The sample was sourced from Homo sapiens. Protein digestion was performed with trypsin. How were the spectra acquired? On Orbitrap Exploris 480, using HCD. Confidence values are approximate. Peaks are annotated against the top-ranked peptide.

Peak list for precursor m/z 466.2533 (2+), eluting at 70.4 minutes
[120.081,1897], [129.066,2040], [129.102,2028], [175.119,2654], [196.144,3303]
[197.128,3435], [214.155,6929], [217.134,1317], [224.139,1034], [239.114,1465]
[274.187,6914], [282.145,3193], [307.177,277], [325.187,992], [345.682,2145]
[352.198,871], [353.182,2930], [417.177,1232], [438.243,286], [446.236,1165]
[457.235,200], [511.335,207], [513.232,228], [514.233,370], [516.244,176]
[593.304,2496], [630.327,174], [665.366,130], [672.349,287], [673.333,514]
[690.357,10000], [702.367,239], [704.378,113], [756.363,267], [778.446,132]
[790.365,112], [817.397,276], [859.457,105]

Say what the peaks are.
immonium F	120.08
y1	175.12
a2	214.16
b2-H2O	224.14
y2	274.19
y6++	345.68
internal-PFGD	417.18
y4	446.24
internal-PFGDV	516.24
y5	593.30
y6-H2O	672.35
y6-NH3	673.33
y6	690.36

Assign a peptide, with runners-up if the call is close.
QIPFGDVR
Reliability: 0.99